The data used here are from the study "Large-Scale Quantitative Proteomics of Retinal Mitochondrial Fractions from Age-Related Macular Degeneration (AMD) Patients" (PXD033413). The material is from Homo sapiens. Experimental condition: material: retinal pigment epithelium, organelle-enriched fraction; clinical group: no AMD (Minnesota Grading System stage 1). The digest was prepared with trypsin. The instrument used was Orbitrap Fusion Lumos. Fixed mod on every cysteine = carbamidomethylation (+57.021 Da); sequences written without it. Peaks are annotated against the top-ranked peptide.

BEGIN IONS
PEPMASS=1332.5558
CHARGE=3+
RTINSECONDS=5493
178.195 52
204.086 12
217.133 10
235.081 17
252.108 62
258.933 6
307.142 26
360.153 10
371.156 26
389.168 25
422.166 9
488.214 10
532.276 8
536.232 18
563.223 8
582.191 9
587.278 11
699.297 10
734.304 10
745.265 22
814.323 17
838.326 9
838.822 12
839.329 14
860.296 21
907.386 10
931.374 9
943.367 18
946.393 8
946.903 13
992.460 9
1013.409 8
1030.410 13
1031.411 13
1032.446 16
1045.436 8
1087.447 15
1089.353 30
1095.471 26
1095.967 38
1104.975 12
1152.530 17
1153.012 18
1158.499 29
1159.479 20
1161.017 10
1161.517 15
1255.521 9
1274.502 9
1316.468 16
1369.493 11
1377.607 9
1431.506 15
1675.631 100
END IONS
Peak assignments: y2 +CK at 307.142 | y3 +D at 422.166 | y4 +C at 582.191 | y5 +Y at 745.265 | y6 +D at 860.296 | y8 +ND at 1089.353 | y10 +QV at 1316.468 | y11 +D at 1431.506 | y13 +PF at 1675.631 | y13^2 at 838.326 | b2 +NH at 252.108 | b3 +H at 389.168 | b4 +F at 536.232 | b5 +Y at 699.297 | b6 +D at 814.323 | b7 +E at 943.367 | b8 +S at 1030.410 | b9 +K at 1158.499 | b15^2 at 946.393 | b20^2 at 1161.017 | b2-NH3 at 235.081 | b3-H2O at 371.156 | b18-NH3^2 at 1045.436 | b19-H2O^2 at 1095.471 | b19-NH3^2 at 1095.967 | internal PFD at 360.153 | internal PFDQ at 488.214 | internal HFYD at 563.223 | internal PFDQV at 587.278 | y13^2 iso1 at 838.822 | y13^2 iso2 at 839.329 | b15^2 iso1 at 946.903 | b8 iso1 at 1031.411 | b20^2 iso1 at 1161.517
Candidates, best first:
  NHHFYDESKPFTCLDGSATIPFDQVNDDYCDCK - secure, 99%
Cleavages seen: 18 of 32
From protein: Glucosidase 2 subunit beta (PRKCSH, P14314)
Organism: Homo sapiens
Measured neutral mass: 3994.646 Da
Peptide ends: one end was not made by the enzyme
Order not fixed by the main ion series: N1-H2, P10-D15, G16-I20, P21-F22, Q24-V25, N26-D27, C32-K33